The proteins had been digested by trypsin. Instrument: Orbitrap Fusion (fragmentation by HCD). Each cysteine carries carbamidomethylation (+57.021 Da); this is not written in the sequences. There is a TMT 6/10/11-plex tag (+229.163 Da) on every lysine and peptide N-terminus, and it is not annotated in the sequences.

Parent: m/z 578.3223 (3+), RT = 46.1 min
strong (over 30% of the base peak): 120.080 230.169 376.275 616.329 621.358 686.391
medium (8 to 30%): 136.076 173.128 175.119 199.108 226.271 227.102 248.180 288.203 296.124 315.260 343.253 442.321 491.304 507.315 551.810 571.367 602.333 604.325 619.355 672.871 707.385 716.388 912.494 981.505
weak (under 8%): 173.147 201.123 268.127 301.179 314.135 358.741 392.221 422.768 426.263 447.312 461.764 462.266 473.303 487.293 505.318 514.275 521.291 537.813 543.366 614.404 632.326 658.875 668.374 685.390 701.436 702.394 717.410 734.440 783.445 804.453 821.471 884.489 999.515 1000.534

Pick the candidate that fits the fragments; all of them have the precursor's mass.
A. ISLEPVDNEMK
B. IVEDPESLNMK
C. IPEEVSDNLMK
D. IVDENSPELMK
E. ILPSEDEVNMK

B fits best.

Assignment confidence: 99%
Peak assignments: 173.128 [int(SL-CO)] | 199.108 [int(PE-CO)] | 201.123 [int(SL)] | 227.102 [int(PE)] | 230.169 [cleaved tag] | 296.124 [int(PES-H2O)] | 314.135 [int(PES)] | 315.260 [a1] | 343.253 [b1] | 376.275 [y1] | 442.321 [b2] | 507.315 [y2] | 543.366 [a3] | 571.367 [b3] | 604.325 [y3-NH3] | 621.358 [y3] | 668.374 [b4-H2O] | 686.391 [b4] | 717.410 [y4-NH3] | 734.440 [y4] | 783.445 [b5] | 804.453 [y5-NH3] | 821.471 [y5] | 884.489 [a6] | 912.494 [b6] | 981.505 [b7-H2O] | 999.515 [b7]